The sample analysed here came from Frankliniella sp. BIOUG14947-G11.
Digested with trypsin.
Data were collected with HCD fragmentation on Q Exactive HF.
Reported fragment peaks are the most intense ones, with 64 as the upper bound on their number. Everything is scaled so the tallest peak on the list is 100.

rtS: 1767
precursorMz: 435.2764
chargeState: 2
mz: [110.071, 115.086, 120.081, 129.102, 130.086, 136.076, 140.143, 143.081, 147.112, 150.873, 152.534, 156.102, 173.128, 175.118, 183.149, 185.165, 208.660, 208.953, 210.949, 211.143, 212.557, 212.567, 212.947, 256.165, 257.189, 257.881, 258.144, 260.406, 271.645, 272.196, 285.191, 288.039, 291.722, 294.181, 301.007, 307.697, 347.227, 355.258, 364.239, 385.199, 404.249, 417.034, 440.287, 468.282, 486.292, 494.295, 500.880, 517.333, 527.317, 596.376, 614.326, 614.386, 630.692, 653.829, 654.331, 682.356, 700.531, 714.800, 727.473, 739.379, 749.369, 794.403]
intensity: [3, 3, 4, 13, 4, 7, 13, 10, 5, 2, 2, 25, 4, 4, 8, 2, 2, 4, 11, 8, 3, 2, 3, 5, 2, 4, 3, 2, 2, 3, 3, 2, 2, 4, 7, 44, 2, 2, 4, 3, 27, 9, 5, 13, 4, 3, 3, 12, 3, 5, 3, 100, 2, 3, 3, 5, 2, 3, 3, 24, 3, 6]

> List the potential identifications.
AAIPIGK[Lactyl]K
Reliability: 90%

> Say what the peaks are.
* 115.086 = a2
* 129.102 = y1-H2O
* 130.086 = y1-NH3
* 143.081 = b2
* 147.112 = y1
* 183.149 = internal-IP-CO
* 211.143 = internal-IP
* 256.165 = b3
* 258.144 = internal-GK[Lactyl]
* 307.697 = y5^2
* 347.227 = y2
* 364.239 = y6^2
* 404.249 = y3
* 468.282 = internal-PIGK[Lactyl]
* 517.333 = y4
* 614.386 = y5
* 727.473 = y6